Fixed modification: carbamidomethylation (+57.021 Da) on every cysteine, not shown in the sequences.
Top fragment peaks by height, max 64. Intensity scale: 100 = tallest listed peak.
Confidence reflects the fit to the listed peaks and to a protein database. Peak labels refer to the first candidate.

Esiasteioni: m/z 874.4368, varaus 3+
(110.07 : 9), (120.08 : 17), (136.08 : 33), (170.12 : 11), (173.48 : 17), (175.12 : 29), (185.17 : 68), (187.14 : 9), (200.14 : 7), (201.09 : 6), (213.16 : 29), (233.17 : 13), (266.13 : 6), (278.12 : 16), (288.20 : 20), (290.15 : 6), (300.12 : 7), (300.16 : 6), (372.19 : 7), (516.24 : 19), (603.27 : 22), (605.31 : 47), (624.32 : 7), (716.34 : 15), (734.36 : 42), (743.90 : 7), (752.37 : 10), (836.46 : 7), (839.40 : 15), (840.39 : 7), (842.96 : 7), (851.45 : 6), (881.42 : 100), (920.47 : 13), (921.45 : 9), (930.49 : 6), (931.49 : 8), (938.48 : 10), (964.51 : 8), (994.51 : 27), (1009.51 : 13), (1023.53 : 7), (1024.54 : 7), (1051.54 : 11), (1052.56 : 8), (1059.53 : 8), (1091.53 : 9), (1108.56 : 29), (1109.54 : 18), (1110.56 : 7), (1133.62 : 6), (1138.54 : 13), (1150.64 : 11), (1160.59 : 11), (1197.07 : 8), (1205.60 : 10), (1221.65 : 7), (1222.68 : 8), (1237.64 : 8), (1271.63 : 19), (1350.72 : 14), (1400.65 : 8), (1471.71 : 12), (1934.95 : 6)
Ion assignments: 175.12 = y_1 | 288.20 = y_2 | 605.31 = y_5 | 734.36 = y_6 | 881.42 = y_7 | 994.51 = y_8 | 1108.56 = y_9 | 1271.63 = y_10 | 1400.65 = y_11 | 1471.71 = y_12 | 213.16 = b_2 | 836.46 = b_7 | 964.51 = b_8 | 1051.54 = b_9 | 1150.64 = b_10 | 1221.65 = b_11 | 1350.72 = b_12 | 716.34 = y_6-H2O | 1091.53 = y_9-NH3 | 1133.62 = b_10-NH3 | 185.17 = a_2 | 201.09 = AE internal | 266.13 = HQ internal | 278.12 = YN internal | 300.16 = VAE internal | 110.07 = immonium H | 120.08 = immonium F | 136.08 = immonium Y
Peptide matches:
1. IVSAK[+86.0368]NHQSVAEYNIFEGMELR (prob. 0.90)
Modifications: hydroxyisobutyrylation on K5 | Elemental formula: C115H181N31O37S | Mass error: -2.7 ppm | Bond coverage: 14 of 21 | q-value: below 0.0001 | Neutral mass: 2620.289 Da | Residues whose order the peaks leave open: I1-V2, S3-H7, G18-E20

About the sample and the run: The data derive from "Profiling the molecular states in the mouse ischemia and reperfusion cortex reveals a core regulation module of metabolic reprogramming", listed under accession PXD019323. The sample derives from Mus musculus. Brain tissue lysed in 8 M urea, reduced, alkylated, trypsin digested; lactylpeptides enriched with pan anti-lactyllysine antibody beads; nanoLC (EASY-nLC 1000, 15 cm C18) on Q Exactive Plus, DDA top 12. Proteins were digested with trypsin. Instrument: Q Exactive Plus (fragmentation by HCD).